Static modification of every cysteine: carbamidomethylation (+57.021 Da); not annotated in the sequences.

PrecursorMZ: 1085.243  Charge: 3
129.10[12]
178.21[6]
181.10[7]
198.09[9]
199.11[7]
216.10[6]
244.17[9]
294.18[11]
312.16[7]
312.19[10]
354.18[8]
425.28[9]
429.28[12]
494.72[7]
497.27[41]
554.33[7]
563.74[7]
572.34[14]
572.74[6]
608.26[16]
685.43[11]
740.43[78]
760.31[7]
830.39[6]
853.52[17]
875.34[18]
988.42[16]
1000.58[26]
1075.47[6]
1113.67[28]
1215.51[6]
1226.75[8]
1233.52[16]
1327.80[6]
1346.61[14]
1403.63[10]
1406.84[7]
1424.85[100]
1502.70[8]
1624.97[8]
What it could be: none found

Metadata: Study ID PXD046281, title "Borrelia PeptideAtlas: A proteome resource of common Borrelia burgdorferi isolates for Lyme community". The material is from Borreliella burgdorferi. Proteome resource for common Borrelia burgdorferi isolates, built from total proteome, secretome and membrane proteome datasets of laboratory and infective isolates grown under different conditions. These runs cover B31 in stationary phase, surface-biotinylated membrane proteome of B31-5A4, and a high pH fractionated total proteome of B31-5A4. Experimental condition: run type: fraction series; strain: B31-5A4; extract: total proteome, high pH reversed-phase fractionation; fraction: fraction 7.